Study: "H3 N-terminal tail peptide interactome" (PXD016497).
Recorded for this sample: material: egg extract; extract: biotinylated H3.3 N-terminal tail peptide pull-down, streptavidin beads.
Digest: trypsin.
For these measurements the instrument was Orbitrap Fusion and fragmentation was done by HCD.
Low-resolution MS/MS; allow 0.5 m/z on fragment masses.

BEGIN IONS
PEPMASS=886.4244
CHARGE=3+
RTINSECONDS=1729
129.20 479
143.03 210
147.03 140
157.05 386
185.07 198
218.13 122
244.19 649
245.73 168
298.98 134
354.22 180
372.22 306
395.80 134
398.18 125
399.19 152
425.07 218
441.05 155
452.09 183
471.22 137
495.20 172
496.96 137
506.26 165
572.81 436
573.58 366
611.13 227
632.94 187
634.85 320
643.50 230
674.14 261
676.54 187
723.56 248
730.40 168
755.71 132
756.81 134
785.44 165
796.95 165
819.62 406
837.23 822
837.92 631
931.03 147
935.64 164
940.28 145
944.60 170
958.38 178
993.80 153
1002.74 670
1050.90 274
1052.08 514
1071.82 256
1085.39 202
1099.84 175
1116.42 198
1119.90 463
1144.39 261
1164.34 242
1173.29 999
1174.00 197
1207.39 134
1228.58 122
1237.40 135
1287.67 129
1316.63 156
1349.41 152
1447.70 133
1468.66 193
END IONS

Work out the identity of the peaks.
147.03 [y1 +K], 244.19 [y2 +P], 372.22 [y3 +K], 471.22 [y4 +V], 1002.74 [y16²⁺], 1052.08 [y17²⁺ +V], 1116.42 [y18²⁺ +Q], 1144.39 [y19²⁺ +G], 1173.29 [y20²⁺ +G], 1237.40 [y21²⁺ +Q], 185.07 [b2 +LA], 1207.39 [b21²⁺], 837.92 [b22³⁺ +P], 129.20 [y1-H2O], 354.22 [y3-H2O], 157.05 [a2]

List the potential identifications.
LAQGGQVNLDMEDHRDEDYVKPK (high)

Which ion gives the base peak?
mz=1173.29; ion=y20²⁺; description=the last 20 residues (GGQVNLDMEDHRDEDYVKPK), charge 2+